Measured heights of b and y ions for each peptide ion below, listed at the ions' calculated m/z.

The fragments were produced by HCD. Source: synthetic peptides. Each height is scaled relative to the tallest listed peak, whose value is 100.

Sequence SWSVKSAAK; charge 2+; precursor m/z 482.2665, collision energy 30
147.113(16) y1
218.150(4) y2
274.119(37) b2
289.187(3) y3
345.711(10) y7^2
361.151(5) b3
376.219(15) y4
438.751(12) y8^2
504.314(16) y5
603.382(14) y6
690.414(100) y7
746.383(2) b7
817.420(4) b8

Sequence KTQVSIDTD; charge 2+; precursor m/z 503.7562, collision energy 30
134.045(51) y1
230.150(6) b2
235.092(90) y2
272.658(5) b5^2
350.119(15) y3
358.208(12) b3
386.714(3) b7^2
437.237(11) b8^2
457.277(43) b4
544.309(29) b5
550.235(5) y5
657.393(40) b6
772.420(100) b7
873.468(14) b8

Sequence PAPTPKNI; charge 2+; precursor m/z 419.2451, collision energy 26
132.102(7) y1
169.097(82) b2
246.145(6) y2
296.676(4) b6^2
335.200(94) y6^2
353.698(6) b7^2
367.198(6) b4
370.719(4) y7^2
374.240(4) y3
471.293(71) y4
572.340(9) y5
592.345(7) b6
669.393(100) y6
740.430(21) y7

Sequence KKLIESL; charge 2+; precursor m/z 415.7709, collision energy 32
132.102(100) y1
219.134(81) y2
242.186(9) b4^2
257.197(11) b2
348.177(3) y3
350.224(2) b6^2
370.281(10) b3
483.365(12) b4
612.408(21) b5
699.440(23) b6
702.440(7) y6

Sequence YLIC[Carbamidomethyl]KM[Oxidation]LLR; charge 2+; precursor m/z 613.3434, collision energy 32
175.119(22) y1
277.155(100) b2
288.203(6) y2
338.712(2) y5^2
390.239(9) b3
401.287(9) y3
418.728(34) y6^2
475.270(60) y7^2
531.812(35) y8^2
548.323(18) y4
550.269(2) b4
676.417(27) y5
836.448(66) y6
938.484(1) b7
949.532(55) y7
1051.568(1) b8
1062.616(2) y8

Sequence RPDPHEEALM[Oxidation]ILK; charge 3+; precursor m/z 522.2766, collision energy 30
147.113(11) y1
260.197(5) y2
302.154(6) b5^2
366.675(5) b6^2
369.188(100) b3
431.196(4) b7^2
466.241(4) b4
466.715(9) b8^2
523.257(11) b9^2
550.294(19) y9^2
596.774(23) b10^2
598.821(57) y10^2
603.300(5) b5
653.316(3) b11^2
704.438(2) y6
833.480(7) y7
962.523(13) y8

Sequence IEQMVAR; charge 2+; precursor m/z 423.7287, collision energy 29
175.119(15) y1
243.134(24) b2
246.156(19) y2
345.224(19) y3
371.193(6) b3
476.265(36) y4
604.324(100) y5
733.366(62) y6

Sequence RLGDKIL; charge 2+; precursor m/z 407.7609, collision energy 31
132.102(9) y1
245.186(6) y2
270.192(3) b2
285.672(2) b5^2
327.214(6) b3
342.214(32) b6^2
442.241(54) b4
570.336(100) b5
683.420(8) b6

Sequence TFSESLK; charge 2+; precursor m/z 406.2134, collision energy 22
147.113(2) y1
249.123(22) b2
260.197(1) y2
347.229(3) y3
355.690(4) y6^2
476.271(3) y4
563.304(100) y5
710.372(15) y6